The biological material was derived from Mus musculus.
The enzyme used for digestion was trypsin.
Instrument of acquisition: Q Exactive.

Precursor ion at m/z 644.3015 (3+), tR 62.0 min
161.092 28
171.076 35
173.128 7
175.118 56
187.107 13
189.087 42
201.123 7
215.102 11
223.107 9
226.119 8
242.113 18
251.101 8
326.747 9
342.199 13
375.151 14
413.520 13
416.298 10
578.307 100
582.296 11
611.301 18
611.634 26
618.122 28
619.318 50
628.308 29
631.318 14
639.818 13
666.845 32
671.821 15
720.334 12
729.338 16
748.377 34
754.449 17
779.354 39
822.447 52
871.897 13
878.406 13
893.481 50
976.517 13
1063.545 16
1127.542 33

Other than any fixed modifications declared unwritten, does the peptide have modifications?
Yes: oxidation on M11.

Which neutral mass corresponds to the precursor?
1929.883 Da; that is (m/z − 1.00728) times 3.

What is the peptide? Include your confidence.
STADVDSGASM(ox)AGYADLKR (prob. 99%)

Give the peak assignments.
175.12 -> y1, 416.30 -> y3, 822.45 -> y7, 893.48 -> y8, 1127.54 -> y10, 628.31 -> y12++, 671.82 -> y13++, 729.34 -> y14++, 871.90 -> y17++, 189.09 -> b2, 375.15 -> b4, 976.52 -> y9-CH4SO, 1063.55 -> y10-CH4SO, 720.33 -> y14-H2O++, 171.08 -> b2-H2O, 242.11 -> b3-H2O, 161.09 -> a2, 187.11 -> internal DV-CO, 215.10 -> internal DV

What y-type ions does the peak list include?
y1, y3, y7, y8, y10, y12, y13, y14 and y17.